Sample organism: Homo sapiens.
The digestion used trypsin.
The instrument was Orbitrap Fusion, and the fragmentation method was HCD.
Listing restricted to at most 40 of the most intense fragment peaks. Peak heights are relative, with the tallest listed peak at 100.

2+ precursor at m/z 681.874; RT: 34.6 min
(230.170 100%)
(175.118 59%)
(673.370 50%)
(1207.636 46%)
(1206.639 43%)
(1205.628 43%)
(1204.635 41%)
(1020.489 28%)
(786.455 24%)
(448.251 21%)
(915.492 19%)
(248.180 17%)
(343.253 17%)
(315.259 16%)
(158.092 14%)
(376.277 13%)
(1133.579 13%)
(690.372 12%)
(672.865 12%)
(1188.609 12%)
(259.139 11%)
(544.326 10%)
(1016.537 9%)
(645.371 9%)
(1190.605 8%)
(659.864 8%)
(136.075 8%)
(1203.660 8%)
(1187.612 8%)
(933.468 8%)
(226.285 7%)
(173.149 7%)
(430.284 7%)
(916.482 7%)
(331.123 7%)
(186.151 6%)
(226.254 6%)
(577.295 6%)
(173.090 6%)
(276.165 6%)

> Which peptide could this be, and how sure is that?
* (tmt)-LSNEIETATR [near certain, 99%]

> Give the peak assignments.
175.118 y1+, 276.165 y2+, 448.251 y4+, 577.295 y5+, 690.372 y6+, 933.468 y8+, 1020.489 y9+, 343.253 b1+, 430.284 b2+, 544.326 b3+, 673.370 b4+, 786.455 b5+, 915.492 b6+, 1016.537 b7+, 1188.609 b9+, 158.092 y1-NH3+, 259.139 y2-NH3+, 315.259 a1+, 645.371 a4+, 672.865 prec-H2O++, 173.090 internal TA, 331.123 internal SNE, 230.170 intact tag

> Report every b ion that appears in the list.
b1, b2, b3, b4, b5, b6, b7 and b9.

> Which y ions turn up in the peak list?
y1, y2, y4, y5, y6, y8 and y9.